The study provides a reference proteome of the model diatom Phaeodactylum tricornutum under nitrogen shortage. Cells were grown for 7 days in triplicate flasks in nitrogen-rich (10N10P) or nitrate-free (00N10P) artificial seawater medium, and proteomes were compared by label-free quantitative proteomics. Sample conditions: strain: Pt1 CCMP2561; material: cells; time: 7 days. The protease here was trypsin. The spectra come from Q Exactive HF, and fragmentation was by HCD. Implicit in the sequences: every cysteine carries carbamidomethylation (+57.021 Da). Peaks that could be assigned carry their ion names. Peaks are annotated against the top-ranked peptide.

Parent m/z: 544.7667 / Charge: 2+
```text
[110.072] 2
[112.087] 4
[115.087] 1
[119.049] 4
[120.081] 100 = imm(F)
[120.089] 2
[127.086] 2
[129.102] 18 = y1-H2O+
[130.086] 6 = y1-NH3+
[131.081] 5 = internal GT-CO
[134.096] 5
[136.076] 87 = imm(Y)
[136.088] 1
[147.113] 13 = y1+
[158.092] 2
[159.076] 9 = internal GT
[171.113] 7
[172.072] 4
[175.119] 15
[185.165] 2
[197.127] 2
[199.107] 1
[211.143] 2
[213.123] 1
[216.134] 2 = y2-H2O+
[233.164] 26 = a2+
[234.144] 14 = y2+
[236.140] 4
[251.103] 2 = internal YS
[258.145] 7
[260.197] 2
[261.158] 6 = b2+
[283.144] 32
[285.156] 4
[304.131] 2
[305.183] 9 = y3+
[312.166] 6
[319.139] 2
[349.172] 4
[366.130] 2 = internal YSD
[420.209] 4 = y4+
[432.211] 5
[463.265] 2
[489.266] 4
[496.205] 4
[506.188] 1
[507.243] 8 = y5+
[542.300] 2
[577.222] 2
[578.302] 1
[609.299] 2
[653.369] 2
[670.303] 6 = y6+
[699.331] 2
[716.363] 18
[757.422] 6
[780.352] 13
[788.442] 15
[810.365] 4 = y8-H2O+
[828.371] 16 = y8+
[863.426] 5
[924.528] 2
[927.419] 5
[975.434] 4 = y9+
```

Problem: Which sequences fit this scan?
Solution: LFGTYSDASK (confidence 99%)

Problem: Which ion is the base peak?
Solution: Peak m/z 120.081 -> imm(F): the immonium ion of phenylalanine.

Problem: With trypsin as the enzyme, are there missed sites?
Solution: No, none.